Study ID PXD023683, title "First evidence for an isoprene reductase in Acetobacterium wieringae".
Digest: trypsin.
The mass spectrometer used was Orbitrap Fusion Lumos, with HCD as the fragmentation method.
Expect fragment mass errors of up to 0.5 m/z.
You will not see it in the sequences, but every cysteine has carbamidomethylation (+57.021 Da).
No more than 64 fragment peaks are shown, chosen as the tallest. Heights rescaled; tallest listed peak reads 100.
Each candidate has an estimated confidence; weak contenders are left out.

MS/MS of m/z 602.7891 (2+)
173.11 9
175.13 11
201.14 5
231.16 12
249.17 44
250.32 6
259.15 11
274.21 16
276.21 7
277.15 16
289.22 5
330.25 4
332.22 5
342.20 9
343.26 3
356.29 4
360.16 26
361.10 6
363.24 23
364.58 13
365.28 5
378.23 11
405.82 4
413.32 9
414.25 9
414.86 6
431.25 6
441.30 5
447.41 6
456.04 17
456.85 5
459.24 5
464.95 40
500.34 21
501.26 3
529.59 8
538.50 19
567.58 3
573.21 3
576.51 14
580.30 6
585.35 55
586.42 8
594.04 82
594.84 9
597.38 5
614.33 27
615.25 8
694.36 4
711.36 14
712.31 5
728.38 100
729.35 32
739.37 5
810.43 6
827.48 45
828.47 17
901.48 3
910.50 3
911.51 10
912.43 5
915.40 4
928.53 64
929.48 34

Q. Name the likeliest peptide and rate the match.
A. EFTVNNHSTR
Certainty: high, 99%

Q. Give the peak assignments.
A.
y1	175.13
a2	249.17
b2-H2O or y2-NH3	259.15
y2	276.21
b2	277.15
b3-H2O	360.16
b3-H2O iso1	361.10
y3	363.24
b3	378.23
b4-H2O	459.24
y8^2+	464.95
y4	500.34
y4 iso1	501.26
y9^2+	538.50
precursor-H2O^2+	594.04
y5-NH3	597.38
y5	614.33
y5 iso1	615.25
y6-NH3	711.36
y6-NH3 iso1	712.31
y6	728.38
y6 iso1	729.35
y7-NH3	810.43
y7	827.48
y7 iso1	828.47
a8	901.48
y8-H2O	910.50
y8-NH3 or b8-H2O	911.51
y8	928.53